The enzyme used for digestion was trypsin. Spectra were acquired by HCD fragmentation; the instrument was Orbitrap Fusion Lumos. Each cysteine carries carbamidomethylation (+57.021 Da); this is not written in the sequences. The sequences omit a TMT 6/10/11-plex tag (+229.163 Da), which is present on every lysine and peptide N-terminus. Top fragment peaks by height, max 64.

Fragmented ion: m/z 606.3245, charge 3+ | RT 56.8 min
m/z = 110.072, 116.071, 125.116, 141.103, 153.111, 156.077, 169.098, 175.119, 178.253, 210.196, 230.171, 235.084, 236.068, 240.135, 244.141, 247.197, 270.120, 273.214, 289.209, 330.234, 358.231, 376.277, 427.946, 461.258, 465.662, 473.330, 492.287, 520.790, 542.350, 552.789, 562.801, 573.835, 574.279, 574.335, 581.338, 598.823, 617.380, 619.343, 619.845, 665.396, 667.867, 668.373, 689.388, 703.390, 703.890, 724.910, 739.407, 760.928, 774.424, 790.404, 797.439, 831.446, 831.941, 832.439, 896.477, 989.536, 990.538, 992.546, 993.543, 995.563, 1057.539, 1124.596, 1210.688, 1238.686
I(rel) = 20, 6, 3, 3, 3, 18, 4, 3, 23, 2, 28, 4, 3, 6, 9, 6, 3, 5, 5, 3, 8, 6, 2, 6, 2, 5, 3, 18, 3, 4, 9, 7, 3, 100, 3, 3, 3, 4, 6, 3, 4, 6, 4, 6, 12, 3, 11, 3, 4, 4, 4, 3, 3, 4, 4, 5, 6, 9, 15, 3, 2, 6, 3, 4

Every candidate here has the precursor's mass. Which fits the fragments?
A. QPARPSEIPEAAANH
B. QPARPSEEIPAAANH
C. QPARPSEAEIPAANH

QPARPSEEIPAAANH (B).

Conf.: 0.99
Peaks accounted for: 156.077: y1, 270.120: y2, 358.231: b1, 1124.596: b8, 562.801: b8^2, 619.343: b9^2, 667.867: b10^2, 703.390: b11^2, 774.424: b13^2, 831.446: b14^2, 665.396: b4-17, 330.234: a1, 110.072: imm(H), 230.171: whole tag, 619.845: b9^2+i, 668.373: b10^2+i, 831.941: b14^2+i, 832.439: b14^2+2i